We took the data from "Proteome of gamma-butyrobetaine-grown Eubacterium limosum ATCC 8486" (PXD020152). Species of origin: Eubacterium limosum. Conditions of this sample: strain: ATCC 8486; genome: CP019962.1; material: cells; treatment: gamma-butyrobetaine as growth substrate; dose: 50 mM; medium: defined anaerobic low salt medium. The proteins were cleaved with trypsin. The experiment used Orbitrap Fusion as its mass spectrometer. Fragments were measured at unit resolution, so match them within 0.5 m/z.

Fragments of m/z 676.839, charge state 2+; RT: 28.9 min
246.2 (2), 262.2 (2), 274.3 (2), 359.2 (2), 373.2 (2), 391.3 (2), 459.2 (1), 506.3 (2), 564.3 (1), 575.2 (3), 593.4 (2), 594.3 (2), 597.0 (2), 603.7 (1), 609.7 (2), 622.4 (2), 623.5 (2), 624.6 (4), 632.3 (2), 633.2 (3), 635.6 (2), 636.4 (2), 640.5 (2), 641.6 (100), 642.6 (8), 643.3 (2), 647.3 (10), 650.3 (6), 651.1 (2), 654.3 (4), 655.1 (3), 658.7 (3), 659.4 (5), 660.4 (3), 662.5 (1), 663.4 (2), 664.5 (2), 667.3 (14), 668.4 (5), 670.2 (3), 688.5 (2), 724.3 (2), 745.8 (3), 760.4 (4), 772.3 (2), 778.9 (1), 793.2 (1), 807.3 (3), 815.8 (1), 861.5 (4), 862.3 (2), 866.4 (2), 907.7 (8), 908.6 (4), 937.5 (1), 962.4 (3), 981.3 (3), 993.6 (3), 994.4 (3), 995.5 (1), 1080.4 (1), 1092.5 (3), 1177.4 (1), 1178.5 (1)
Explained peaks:
m/z 647.3: y5
m/z 760.4: y6
m/z 861.5: y7
m/z 575.2: b6-H2O
m/z 807.3: b8
m/z 962.4: y8
m/z 862.3: y7 13C
m/z 1178.5: b11
Match: FGGETTITELER
How sure: 90%
Calculated monoisotopic mass: 1351.6620 Da | Intensity explained: 11% | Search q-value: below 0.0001 | Observed mass: 1351.663 Da | Order not shown by the fragments: F1-E4, E9-E11